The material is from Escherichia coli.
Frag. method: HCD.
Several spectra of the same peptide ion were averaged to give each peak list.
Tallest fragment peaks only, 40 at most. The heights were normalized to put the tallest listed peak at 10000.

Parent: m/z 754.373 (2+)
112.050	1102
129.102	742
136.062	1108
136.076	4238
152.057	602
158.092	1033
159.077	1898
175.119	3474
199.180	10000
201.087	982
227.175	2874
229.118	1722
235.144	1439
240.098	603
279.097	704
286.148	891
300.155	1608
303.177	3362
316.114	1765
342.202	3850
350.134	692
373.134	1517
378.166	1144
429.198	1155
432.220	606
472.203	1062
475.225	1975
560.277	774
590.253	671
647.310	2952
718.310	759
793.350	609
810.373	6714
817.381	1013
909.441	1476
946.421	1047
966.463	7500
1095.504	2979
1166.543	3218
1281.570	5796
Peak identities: {"y1 +R": 175.12, "y2 +Q": 303.18, "y3 +E": 432.22, "y4 +Q": 560.28, "y5 +S": 647.31, "y6 +Y": 810.37, "y7 +V": 909.44, "y8 +G": 966.46, "y9 +E": 1095.50, "y10 +A": 1166.54, "y11 +D": 1281.57, "b2 +II": 227.18, "b3 +D": 342.20, "y1-NH3": 158.09, "y2-NH3": 286.15, "y6-NH3": 793.35, "y8-NH3++": 475.23, "a2": 199.18, "AE internal": 201.09, "ID internal": 229.12, "IDA internal": 300.16, "DAE internal": 316.11, "DAEG internal": 373.13, "IDAE internal": 429.20, "imm(Y)": 136.08}
Putative peptide: IIDAEGVYSQEQR - 99%
PTMs: none
Calculated mass: 1506.7314 Da
Matched intensity: 83%
Bonds covered: 11 of 12
Order taken from the database: none